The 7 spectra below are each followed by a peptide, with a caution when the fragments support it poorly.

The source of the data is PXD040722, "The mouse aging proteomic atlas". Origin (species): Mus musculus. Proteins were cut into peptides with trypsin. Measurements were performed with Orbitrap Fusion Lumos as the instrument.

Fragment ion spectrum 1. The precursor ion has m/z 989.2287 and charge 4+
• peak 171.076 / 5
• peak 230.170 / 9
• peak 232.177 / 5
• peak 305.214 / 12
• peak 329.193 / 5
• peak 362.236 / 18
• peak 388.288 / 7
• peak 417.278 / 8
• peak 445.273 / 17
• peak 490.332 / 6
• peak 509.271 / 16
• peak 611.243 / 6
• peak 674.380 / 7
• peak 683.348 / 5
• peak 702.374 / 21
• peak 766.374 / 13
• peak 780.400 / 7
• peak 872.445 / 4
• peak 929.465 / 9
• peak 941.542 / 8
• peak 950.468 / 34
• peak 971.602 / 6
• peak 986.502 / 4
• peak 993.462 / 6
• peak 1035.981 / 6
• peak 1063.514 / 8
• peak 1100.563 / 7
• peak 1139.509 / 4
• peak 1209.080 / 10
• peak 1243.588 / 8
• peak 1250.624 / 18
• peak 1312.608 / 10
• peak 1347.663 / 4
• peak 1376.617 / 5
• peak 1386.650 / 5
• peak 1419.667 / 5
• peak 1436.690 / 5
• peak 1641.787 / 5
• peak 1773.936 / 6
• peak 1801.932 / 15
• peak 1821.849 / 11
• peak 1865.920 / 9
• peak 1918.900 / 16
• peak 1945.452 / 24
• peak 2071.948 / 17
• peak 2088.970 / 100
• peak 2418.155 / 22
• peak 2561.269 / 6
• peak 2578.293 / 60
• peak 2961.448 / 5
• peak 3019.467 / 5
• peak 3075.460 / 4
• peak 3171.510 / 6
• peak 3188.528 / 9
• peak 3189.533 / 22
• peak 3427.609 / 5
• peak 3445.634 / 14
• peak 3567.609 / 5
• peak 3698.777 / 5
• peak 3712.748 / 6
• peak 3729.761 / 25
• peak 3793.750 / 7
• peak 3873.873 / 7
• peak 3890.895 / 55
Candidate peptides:
1. (tmtpro)-GM(ox)P(ox)GSP(ox)GGPGNDGK(tmtpro)P(ox)GPP(ox)GSQGESGRP(ox)GPP(ox)GPSGPR 35%
Neutral mass: 3952.886 Da
Explained peaks: 171.08 -> internal P(ox)G; 305.21 -> intact tag; 329.19 -> y3; 362.24 -> b1; 445.27 -> b2-CH4SO; 490.33 -> internal GK(tmtpro); 509.27 -> b2; 683.35 -> y7; 702.37 -> b5-CH4SO; 766.37 -> b5; 780.40 -> y8; 872.45 -> b7-CH4SO; 929.47 -> b8-CH4SO; 950.47 -> y10; 993.46 -> b8; 1035.98 -> y22-H2O++; 1063.51 -> y31+++; 1250.62 -> y13; 1312.61 -> b12-CH4SO; 1376.62 -> b12; 1419.67 -> y15-NH3; 1436.69 -> y15; 1801.93 -> b14-CH4SO; 1821.85 -> y19; 1865.92 -> b14; 1918.90 -> y20; 2071.95 -> y22-NH3; 2088.97 -> y22; 2561.27 -> y24-NH3; 2578.29 -> y24; 2961.45 -> y28; 3075.46 -> y30; 3171.51 -> y31-NH3; 3188.53 -> y31; 3189.53 -> y31 iso1; 3427.61 -> y34-H2O; 3445.63 -> y34

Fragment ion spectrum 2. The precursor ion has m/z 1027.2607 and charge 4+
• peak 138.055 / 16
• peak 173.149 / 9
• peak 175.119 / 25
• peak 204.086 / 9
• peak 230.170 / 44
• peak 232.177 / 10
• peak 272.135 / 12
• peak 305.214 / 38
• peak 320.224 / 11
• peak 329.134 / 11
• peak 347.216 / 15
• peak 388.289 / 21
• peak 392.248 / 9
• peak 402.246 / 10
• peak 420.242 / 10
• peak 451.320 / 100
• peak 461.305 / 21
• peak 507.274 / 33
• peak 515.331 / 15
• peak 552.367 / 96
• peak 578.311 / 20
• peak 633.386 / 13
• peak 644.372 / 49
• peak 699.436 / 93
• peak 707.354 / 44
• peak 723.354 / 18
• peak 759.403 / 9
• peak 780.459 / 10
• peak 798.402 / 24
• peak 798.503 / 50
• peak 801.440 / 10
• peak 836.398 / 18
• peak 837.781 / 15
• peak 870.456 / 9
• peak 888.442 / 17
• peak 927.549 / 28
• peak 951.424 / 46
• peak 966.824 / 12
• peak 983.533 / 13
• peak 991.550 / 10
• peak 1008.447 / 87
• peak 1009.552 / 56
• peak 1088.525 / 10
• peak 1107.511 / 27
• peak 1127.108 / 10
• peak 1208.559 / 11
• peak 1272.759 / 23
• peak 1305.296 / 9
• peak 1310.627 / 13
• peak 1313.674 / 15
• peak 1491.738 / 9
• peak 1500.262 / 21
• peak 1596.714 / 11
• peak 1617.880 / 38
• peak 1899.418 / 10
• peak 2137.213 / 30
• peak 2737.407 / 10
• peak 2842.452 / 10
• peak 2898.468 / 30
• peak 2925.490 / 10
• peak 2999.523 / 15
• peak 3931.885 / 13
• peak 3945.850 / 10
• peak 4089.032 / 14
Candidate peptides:
1. (tmtpro)-SDAEEDGVTGSQDEEDSK(tmtpro)PK(tmtpro)AEEDEILNR as its M+1 isotope 98%
PTMs: a TMTpro tag on the N-terminus, a TMTpro tag on K18 and a TMTpro tag on K20
Chemical formula: C151[13C]21H277N39[15N]6O69
Neutral mass: 4105.014 Da (M+1 peak)
Explained peaks: 175.12 -> y1; 272.14 -> y2-NH3; 305.21 -> intact tag; 392.25 -> b1; 402.25 -> y3; 507.27 -> b2; 515.33 -> y4; 578.31 -> b3; 633.39 -> internal K(tmtpro)AE; 644.37 -> y5; 707.35 -> b4; 759.40 -> y6; 836.40 -> b5; 888.44 -> y7; 951.42 -> b6; 1008.45 -> b7; 1088.53 -> y9; 1107.51 -> b8; 1208.56 -> b9; 1500.26 -> b20-H2O++; 1617.88 -> y11; 2137.21 -> y13

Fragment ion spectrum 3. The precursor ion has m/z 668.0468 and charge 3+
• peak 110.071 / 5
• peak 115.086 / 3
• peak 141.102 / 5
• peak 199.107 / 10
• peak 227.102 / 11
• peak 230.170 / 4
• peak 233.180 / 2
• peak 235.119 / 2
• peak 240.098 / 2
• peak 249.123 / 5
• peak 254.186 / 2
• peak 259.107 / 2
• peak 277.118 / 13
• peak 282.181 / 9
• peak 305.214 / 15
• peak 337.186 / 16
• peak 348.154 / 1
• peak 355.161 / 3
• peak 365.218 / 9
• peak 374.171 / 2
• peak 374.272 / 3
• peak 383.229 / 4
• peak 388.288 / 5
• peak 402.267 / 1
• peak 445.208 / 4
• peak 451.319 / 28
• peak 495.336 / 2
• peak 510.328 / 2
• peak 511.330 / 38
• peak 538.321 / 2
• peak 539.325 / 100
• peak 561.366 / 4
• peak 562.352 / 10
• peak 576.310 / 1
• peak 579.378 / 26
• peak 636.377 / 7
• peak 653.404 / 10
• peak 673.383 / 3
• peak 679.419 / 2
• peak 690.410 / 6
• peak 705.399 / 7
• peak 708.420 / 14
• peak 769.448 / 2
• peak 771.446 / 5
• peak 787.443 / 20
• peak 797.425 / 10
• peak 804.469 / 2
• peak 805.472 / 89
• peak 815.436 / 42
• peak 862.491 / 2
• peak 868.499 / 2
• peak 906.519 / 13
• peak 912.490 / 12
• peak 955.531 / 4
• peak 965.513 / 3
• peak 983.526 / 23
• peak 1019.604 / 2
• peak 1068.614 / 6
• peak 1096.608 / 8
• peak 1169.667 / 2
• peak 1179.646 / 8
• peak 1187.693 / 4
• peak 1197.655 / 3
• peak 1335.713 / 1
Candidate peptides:
1. (tmtpro)-PHP(ox)YPALTPEQK(tmtpro) 55%
Neutral mass: 2001.119 Da
Explained peaks: 110.07 -> imm H; 199.11 -> internal TP; 227.10 -> internal PE; 249.12 -> internal P(ox)Y-CO; 277.12 -> internal P(ox)Y; 282.18 -> internal PAL; 305.21 -> intact tag; 355.16 -> internal PEQ; 374.17 -> internal P(ox)YP; 374.27 -> a1; 383.23 -> internal PALT; 402.27 -> b1; 445.21 -> internal P(ox)YPA; 451.32 -> y1; 511.33 -> a2; 539.33 -> b2; 561.37 -> y2-H2O; 562.35 -> y2-NH3; 579.38 -> y2; 690.41 -> y3-H2O; 708.42 -> y3; 787.44 -> a4; 797.43 -> b4-H2O; 805.47 -> y4; 815.44 -> b4; 906.52 -> y5; 912.49 -> b5; 955.53 -> a6; 965.51 -> b6-H2O; 983.53 -> b6; 1019.60 -> y6; 1068.61 -> a7; 1096.61 -> b7; 1169.67 -> a8; 1179.65 -> b8-H2O; 1187.69 -> y8; 1197.66 -> b8

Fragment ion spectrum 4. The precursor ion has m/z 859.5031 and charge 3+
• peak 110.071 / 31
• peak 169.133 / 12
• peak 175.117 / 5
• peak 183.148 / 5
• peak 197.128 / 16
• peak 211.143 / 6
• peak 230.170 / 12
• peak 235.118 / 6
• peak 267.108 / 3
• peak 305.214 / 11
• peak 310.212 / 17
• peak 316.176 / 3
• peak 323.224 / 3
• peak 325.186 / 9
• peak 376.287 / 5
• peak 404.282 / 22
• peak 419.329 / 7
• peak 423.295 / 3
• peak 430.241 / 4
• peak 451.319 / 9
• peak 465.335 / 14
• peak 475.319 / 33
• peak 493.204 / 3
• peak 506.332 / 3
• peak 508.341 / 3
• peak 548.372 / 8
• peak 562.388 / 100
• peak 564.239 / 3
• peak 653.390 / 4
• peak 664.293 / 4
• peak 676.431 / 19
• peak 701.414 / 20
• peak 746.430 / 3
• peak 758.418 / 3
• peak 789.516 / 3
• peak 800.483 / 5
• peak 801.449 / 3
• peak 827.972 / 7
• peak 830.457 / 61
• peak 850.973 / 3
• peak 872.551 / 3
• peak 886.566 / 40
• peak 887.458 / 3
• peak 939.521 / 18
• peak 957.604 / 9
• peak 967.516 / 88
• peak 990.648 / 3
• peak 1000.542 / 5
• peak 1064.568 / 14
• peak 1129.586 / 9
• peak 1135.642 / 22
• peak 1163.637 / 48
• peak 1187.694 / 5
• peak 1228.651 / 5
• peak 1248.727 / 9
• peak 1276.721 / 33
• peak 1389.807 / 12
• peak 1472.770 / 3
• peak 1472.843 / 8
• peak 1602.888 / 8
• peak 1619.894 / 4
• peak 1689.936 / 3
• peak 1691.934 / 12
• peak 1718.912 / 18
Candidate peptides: no peptide assigned
Neutral mass: 2575.487 Da

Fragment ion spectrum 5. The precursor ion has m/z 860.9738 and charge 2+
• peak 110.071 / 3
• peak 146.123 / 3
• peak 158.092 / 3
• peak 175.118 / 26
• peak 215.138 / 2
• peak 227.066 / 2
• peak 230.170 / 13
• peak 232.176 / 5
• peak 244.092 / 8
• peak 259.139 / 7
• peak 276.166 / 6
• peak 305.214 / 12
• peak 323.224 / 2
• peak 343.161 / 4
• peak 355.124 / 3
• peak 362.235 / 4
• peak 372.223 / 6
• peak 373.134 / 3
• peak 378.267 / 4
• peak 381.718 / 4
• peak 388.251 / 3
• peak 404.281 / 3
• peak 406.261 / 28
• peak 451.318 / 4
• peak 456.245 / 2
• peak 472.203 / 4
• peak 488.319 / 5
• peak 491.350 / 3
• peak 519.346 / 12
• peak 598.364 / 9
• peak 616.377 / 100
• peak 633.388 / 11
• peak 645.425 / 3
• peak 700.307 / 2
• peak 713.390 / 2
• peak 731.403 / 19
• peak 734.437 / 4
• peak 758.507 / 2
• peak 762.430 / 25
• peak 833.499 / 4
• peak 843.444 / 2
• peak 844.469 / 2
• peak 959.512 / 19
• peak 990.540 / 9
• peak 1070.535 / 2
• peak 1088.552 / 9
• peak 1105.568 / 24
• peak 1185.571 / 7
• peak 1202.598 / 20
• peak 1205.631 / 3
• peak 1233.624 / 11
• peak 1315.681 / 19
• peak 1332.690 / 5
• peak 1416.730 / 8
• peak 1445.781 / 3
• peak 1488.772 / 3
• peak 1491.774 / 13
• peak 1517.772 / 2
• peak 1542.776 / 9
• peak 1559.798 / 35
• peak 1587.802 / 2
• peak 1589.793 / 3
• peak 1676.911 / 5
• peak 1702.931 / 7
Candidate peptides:
1. (tmtpro)-TINEVEN(deam)QVLTR 99%
PTMs: a TMTpro tag on the N-terminus and deamidation on N7
Chemical formula: C67[13C]7H126N18[15N]2O26
Neutral mass: 1719.933 Da
Explained peaks: 158.09 -> y1-NH3; 175.12 -> y1; 215.14 -> internal LT; 244.09 -> internal NE; 259.14 -> y2-NH3; 276.17 -> y2; 305.21 -> intact tag; 343.16 -> internal NEV; 355.12 -> internal EN(deam)Q-H2O; 372.22 -> y3-NH3; 373.13 -> internal EN(deam)Q; 378.27 -> a1; 406.26 -> b1; 456.25 -> internal INEV; 472.20 -> internal NEVE; 488.32 -> y4; 491.35 -> a2; 519.35 -> b2; 598.36 -> y5-H2O; 616.38 -> y5; 633.39 -> b3; 713.39 -> y6-H2O; 731.40 -> y6; 734.44 -> a4; 762.43 -> b4; 844.47 -> b5-NH3; 959.51 -> y8; 990.54 -> b6; 1088.55 -> y9; 1105.57 -> b7; 1185.57 -> y10-NH3; 1202.60 -> y10; 1205.63 -> a8; 1233.62 -> b8; 1315.68 -> y11; 1332.69 -> b9; 1445.78 -> b10

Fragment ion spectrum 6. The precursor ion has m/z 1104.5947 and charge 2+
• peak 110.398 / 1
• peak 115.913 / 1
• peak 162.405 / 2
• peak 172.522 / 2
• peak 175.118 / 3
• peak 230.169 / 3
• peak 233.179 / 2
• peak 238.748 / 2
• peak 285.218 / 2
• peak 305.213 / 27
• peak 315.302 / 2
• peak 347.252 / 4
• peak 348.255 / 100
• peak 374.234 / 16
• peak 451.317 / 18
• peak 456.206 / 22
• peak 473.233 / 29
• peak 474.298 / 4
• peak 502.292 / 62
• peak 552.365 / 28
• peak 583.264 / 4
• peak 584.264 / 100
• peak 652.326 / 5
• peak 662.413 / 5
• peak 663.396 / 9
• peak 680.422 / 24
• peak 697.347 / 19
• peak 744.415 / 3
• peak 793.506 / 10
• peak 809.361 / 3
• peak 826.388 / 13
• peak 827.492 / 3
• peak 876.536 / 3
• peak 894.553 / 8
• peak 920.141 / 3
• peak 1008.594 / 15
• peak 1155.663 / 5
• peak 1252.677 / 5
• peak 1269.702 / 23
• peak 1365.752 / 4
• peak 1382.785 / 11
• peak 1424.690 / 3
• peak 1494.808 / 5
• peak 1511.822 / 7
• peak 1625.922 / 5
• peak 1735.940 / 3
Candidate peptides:
1. [+304.2071]-C[+47.9847]QLEINFNTLQTK[+304.2071] 40%
Neutral mass: 2207.175 Da
Explained peaks: 305.21 -> intact tag; 451.32 -> y1; 456.21 -> b1; 552.37 -> y2; 584.26 -> b2; 662.41 -> y3-H2O; 663.40 -> y3-NH3; 680.42 -> y3; 697.35 -> b3; 793.51 -> y4; 809.36 -> b4-NH3; 826.39 -> b4; 876.54 -> y5-H2O; 894.55 -> y5; 1008.59 -> y6; 1155.66 -> y7; 1252.68 -> y8-NH3; 1269.70 -> y8; 1365.75 -> y9-NH3; 1382.79 -> y9; 1494.81 -> y10-NH3; 1511.82 -> y10; 1735.94 -> y12-NH3

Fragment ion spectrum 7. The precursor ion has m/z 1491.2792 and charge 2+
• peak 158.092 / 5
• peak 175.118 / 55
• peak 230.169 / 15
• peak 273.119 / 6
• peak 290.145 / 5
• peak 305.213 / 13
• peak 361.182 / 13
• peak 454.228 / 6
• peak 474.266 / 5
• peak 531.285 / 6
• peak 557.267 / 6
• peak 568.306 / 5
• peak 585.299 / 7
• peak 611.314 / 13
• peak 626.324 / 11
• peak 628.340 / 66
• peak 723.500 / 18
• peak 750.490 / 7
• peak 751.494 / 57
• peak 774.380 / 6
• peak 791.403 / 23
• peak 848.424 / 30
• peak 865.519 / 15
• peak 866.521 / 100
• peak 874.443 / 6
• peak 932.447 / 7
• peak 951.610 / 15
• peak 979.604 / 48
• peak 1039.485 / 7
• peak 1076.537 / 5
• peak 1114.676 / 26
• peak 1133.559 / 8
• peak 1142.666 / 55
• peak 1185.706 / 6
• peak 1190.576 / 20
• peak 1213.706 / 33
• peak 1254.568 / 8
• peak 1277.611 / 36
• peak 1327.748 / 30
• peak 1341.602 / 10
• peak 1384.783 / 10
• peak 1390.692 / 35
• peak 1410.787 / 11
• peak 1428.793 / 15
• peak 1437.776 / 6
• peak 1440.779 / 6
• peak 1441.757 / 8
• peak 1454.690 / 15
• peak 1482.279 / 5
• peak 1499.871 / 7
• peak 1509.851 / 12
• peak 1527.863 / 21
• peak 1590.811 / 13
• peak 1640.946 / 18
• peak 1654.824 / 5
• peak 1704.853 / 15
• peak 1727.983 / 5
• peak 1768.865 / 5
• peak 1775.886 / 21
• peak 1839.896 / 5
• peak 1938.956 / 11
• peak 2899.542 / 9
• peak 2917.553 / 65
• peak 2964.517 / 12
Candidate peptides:
1. (tmtpro)-K(tmtpro)DLYANN(deam)VLSGGTTM(ox)YPGIADR 70%
2. (tmtpro)-K(tmtpro)DLYAN(deam)NVLSGGTTM(ox)YPGIADR 20%
The peaks do not settle the modification site.
Neutral mass: 2980.544 Da
Explained peaks (best match): 158.09 -> y1-NH3; 175.12 -> y1; 273.12 -> y2-NH3; 290.15 -> y2; 305.21 -> intact tag; 361.18 -> y3; 454.23 -> internal PGIAD; 474.27 -> y4; 531.29 -> y5; 611.31 -> y6-NH3; 628.34 -> y6; 774.38 -> y7-NH3; 791.40 -> y7; 874.44 -> y8-CH4SO; 1039.49 -> y9; 1076.54 -> y10-CH4SO; 1133.56 -> y11-CH4SO; 1190.58 -> y12-CH4SO; 1254.57 -> y12; 1277.61 -> y13-CH4SO; 1341.60 -> y13; 1390.69 -> y14-CH4SO; 1410.79 -> b7-H2O; 1428.79 -> b7; 1454.69 -> y14; 1482.28 -> p-H2O++; 1499.87 -> a8; 1509.85 -> b8-H2O; 1527.86 -> b8; 1640.95 -> b9; 1727.98 -> b10